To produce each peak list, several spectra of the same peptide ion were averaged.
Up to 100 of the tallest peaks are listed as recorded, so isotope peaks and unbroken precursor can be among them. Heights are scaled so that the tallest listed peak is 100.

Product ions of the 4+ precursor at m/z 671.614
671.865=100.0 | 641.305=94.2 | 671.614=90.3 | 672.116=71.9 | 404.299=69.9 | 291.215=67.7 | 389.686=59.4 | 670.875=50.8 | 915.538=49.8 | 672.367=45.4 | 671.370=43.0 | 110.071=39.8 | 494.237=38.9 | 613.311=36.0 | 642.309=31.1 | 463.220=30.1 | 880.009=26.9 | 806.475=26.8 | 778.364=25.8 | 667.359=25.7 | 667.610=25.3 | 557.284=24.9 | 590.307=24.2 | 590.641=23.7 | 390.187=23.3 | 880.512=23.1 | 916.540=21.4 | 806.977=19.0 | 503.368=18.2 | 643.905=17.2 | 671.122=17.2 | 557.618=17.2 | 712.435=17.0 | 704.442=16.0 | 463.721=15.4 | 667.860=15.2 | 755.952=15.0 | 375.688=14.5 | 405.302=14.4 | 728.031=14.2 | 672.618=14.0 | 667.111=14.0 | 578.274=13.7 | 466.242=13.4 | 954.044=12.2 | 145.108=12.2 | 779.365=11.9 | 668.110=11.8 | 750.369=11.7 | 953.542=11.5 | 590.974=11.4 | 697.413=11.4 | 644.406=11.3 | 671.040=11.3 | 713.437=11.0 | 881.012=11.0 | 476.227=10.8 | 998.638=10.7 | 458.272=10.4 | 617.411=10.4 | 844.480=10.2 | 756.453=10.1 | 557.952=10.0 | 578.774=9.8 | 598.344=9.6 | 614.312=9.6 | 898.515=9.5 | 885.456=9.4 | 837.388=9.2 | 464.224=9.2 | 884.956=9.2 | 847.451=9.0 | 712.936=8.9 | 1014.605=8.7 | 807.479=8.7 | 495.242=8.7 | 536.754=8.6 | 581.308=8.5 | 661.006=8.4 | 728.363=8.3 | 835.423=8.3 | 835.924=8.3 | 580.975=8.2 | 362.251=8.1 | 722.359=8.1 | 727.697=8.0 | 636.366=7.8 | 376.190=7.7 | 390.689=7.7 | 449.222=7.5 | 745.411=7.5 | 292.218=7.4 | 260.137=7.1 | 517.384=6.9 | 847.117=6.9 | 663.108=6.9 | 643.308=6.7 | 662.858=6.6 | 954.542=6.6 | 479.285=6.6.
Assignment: (+144.10)-DSFFHFFTSHK(+144.10)VPNSNVIK(+144.10) (0.99)
Mods: an iTRAQ 4-plex tag on the N-terminus, an iTRAQ 4-plex tag on K11 and an iTRAQ 4-plex tag on K19 | Formula: C118[13C]9H187N30[15N]3O31
Annotated peaks: p⁴⁺+i 671.865, b4 641.305, p⁴⁺ 671.614, p⁴⁺+2i 672.116, y2 404.299, y1 291.215, b5²⁺ 389.686, y7 915.538, p⁴⁺+3i 672.367, imm(H) 110.071, b3 494.237, a4 613.311, b4+i 642.309, b6²⁺ 463.220, y13²⁺ 880.009, y12²⁺ 806.475, b5 778.364, p-NH3⁴⁺ 667.359, p-NH3⁴⁺+i 667.610, b11³⁺ 557.284, b12³⁺ 590.307, b12³⁺+i 590.641, b5²⁺+i 390.187, y13²⁺+i 880.512, y7+i 916.540, y12²⁺+i 806.977, y3 503.368, y9²⁺ 643.905, b11³⁺+i 557.618, y10²⁺ 712.435, y5 704.442, b6²⁺+i 463.721, p-NH3⁴⁺+2i 667.860, y11²⁺ 755.952, y2+i 405.302, b16³⁺+i 728.031, p-H2O⁴⁺ 667.111, b8-H2O²⁺ 578.274, a3 466.242, y14²⁺+i 954.044, whole tag 145.108, b5+i 779.365, p-NH3⁴⁺+3i 668.110, a5 750.369, y14²⁺ 953.542, b12³⁺+2i 590.974, y9²⁺+i 644.406, y10²⁺+2i 713.437, y13²⁺+2i 881.012, b3-H2O 476.227, y7²⁺ 458.272, y4 617.411, y11²⁺+i 756.453, b11³⁺+2i 557.952, b8-H2O²⁺+i 578.774, int. TSHK(+144.10) 598.344, a4+i 614.312, y7-NH3 898.515, b12²⁺+i 885.456, b6²⁺+2i 464.224, b12²⁺ 884.956, y10²⁺+i 712.936, y8 1014.605, y12²⁺+2i 807.479, b3+i 495.242, b7²⁺ 536.754, b16³⁺+2i 728.363, b11²⁺ 835.423, b11²⁺+i 835.924, b16³⁺ 727.697, b5²⁺+2i 390.689, y1+i 292.218, b1 260.137, b4+2i 643.308, y14²⁺+2i 954.542

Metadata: Species: Plasmodium falciparum. Precursor fragmentation: HCD.